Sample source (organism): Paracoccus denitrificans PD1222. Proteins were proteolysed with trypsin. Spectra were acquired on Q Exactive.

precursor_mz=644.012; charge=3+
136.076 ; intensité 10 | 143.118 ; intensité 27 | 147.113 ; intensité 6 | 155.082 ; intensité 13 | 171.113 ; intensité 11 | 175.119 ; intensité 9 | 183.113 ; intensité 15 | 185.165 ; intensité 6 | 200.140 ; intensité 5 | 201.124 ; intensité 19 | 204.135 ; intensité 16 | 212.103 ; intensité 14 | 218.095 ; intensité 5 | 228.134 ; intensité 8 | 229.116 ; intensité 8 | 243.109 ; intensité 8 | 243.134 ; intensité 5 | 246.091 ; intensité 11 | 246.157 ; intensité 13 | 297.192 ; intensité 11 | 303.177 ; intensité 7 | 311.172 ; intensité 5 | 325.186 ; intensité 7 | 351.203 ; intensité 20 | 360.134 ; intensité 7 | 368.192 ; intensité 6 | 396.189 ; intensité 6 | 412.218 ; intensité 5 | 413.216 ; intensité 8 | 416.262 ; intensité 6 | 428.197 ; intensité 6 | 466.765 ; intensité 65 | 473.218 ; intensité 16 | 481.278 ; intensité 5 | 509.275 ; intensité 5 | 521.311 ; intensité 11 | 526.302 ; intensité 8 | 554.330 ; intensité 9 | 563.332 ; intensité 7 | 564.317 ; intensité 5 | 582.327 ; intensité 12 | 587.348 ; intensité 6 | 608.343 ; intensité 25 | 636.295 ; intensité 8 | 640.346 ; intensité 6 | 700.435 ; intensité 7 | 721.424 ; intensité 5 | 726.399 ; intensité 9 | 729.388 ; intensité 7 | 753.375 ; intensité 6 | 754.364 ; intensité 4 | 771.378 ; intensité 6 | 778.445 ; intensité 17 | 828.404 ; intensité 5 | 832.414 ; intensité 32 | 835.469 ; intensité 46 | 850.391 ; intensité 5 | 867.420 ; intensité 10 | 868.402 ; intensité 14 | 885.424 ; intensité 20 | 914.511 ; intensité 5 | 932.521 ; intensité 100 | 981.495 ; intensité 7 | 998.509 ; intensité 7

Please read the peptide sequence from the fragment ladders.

The precursor m/z of 644.012 at charge 3+ translates to a neutral mass of 1929.014 Da.

y ladder (C-terminus first), start = water + proton (19.018):
y1 147.113: +128.095 = K
y2 204.135: +57.022 = G
y3 351.203: +147.068 = F
y5 521.311: +170.108 = a gap that fits A + V, or G + L/I (order open)
y6 608.343: +87.032 = S
y7 721.424: +113.081 = L/I
y8 778.445: +57.021 = G
y9 835.469: +57.024 = G
y10 932.521: +97.052 = P
Last y ion to whole peptide (MH+): 997.50 = an unread stretch

b ladder, read from the N-terminal end, beginning with a proton (1.007):
b2 171.113: +170.106 = a gap that fits A + V, or G + L/I (order open)
b3 228.134: +57.021 = G
b5 413.216: +185.082 = a gap that fits A + N, or G + Q (order open)
b6 526.302: +113.086 = L/I
b(n) 640.346: +114.044 = possibly N, or G + G
b(n) 771.378: +131.032 = M
b(n) 885.424: +114.046 = N
b(n) 998.509: +113.085 = L/I

These steps get as far as (170.106 Da)G(185.082 Da)L(114.044 Da)MNLPGGLS(170.108 Da)FGK, leaving the gaps open. L stands for leucine or isoleucine, which have the same mass.

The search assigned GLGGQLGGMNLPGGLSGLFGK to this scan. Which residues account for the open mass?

170.106: GL, 170.106 by calculation
185.082: GQ, 185.080 by calculation
114.044: GG, 114.043 by calculation
170.108: GL, 170.106 by calculation
Whole peptide: calculated 1929.014 Da, measured 1929.014.

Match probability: 99%
Annotated peaks:
ion	m/z
a2	143.118
y1	147.113
int(PG)	155.082
b2	171.113
int(LS-H2O)	183.113
a3	200.140
int(LS)	201.124
y2	204.135
int(PGG)	212.103
int(MN-CO)	218.095
b3	228.134
int(GGQ)	243.109
int(MN)	246.091
int(NLP)	325.186
y3	351.203
int(GGMN)	360.134
b5-NH3	396.189
int(PGGLS)	412.218
b5	413.216
y10++	466.765
b6-NH3	509.275
y5	521.311
b6	526.302
y6	608.343
b8	640.346
y7	721.424
b9-H2O	753.375
b9-NH3	754.364
b9	771.378
y8	778.445
y9	835.469
b10-H2O	867.420
b10-NH3	868.402
b10	885.424
y10-H2O	914.511
y10	932.521
b11-NH3	981.495
b11	998.509